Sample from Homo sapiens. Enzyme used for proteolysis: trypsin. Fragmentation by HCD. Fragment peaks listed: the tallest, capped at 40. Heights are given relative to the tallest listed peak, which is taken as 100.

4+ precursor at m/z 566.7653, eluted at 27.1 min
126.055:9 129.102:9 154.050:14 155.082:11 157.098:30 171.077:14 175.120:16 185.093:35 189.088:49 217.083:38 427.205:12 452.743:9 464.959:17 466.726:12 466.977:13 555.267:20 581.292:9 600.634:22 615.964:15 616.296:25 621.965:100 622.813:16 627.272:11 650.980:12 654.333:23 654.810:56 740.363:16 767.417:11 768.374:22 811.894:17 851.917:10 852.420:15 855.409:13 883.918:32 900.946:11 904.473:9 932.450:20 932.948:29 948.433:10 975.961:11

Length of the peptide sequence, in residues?
21 residues in total.

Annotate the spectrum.
175.120: y(1), 427.205: y(3), 555.267: y(4), 654.333: y(5), 767.417: y(6), 904.473: y(7), 452.743: y(7)^2, 581.292: y(9)^2, 654.810: y(10)^2, 768.374: y(13)^2, 811.894: y(14)^2, 883.918: y(16)^2, 932.450: y(17)^2, 621.965: y(17)^3, 975.961: y(18)^2, 650.980: y(18)^3, 217.083: b(2), 622.813: y(10)-64^2, 851.917: y(16)-64^2, 189.088: a(2), 155.082: internal PG, 157.098: internal PS-28, 185.093: internal PS, 852.420: y(16)-64^2 iso1, 932.948: y(17)^2 iso1

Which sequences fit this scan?
SEPSPGSSGGIM(ox)EQHLVQHDR
Certainty: very high, 99%

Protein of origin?
Potassium/sodium hyperpolarization-activated cyclic nucleotide-gated channel 3 (HCN3, Q9P1Z3), residues 559 to 579.

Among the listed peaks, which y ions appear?
y1, y3, y4, y5, y6, y7, y9, y10, y13, y14, y16, y17 and y18.

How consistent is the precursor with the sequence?
Referenced to the computed m/z of 566.7645, the error is +1.5 ppm.

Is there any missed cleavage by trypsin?
Zero missed sites.